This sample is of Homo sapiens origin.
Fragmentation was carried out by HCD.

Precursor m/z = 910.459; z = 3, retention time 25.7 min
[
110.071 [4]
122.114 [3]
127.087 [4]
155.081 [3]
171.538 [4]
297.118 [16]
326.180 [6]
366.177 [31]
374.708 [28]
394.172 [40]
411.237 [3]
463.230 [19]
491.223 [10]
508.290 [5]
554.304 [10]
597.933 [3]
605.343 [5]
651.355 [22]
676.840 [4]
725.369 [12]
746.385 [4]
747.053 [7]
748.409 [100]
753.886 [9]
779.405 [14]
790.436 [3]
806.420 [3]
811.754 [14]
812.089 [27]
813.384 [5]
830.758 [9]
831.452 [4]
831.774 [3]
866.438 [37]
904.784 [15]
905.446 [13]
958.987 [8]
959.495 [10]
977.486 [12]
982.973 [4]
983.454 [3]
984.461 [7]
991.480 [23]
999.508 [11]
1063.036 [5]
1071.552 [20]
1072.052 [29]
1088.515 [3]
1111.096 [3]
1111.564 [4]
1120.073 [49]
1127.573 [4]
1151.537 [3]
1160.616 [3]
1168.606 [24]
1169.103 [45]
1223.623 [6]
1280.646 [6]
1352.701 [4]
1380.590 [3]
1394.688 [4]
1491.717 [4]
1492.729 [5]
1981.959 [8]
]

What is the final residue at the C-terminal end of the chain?
R, that is, arginine.

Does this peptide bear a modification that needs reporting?
Yes, this peptide carries cyclisation to pyroglutamate on the N-terminus.

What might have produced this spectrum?
1) [-17.0265]-QQGPPPPQGKPQGPPQQGGHPPPPQGR [99%]

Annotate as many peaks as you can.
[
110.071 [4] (Imm-H)
122.114 [3] (?)
127.087 [4] (int(GP-CO))
155.081 [3] (int(GP))
171.538 [4] (?)
297.118 [16] (b3+)
326.180 [6] (y6++)
366.177 [31] (a4+)
374.708 [28] (y7++)
394.172 [40] (b4+)
411.237 [3] (int(PQGK))
463.230 [19] (y9-NH3++)
491.223 [10] (b5+)
508.290 [5] (int(PPQGK))
554.304 [10] (y5+)
597.933 [3] (?)
605.343 [5] (int(PPPQGK))
651.355 [22] (y6+)
676.840 [4] (y13++)
725.369 [12] (y14++)
746.385 [4] (?)
747.053 [7] (?)
748.409 [100] (y7+)
753.886 [9] (y15++)
779.405 [14] (?)
790.436 [3] (?)
806.420 [3] (?)
811.754 [14] (y24+++)
812.089 [27] (y24+++ iso1)
813.384 [5] (b8+)
830.758 [9] (y25+++)
831.452 [4] (?)
831.774 [3] (?)
866.438 [37] (y17++)
904.784 [15] (p-NH3+++)
905.446 [13] (?)
958.987 [8] (y19++)
959.495 [10] (y19++ iso1)
977.486 [12] (?)
982.973 [4] (b20-NH3++)
983.454 [3] (?)
984.461 [7] (?)
991.480 [23] (b20++)
999.508 [11] (y10+)
1063.036 [5] (y21-NH3++)
1071.552 [20] (y21++)
1072.052 [29] (y21++ iso1)
1088.515 [3] (?)
1111.096 [3] (?)
1111.564 [4] (y22-NH3++)
1120.073 [49] (y22++)
1127.573 [4] (y11+)
1151.537 [3] (?)
1160.616 [3] (?)
1168.606 [24] (y23++)
1169.103 [45] (y23++ iso1)
1223.623 [6] (b12+)
1280.646 [6] (b13+)
1352.701 [4] (y13+)
1380.590 [3] (?)
1394.688 [4] (?)
1491.717 [4] (?)
1492.729 [5] (?)
1981.959 [8] (b20+)
]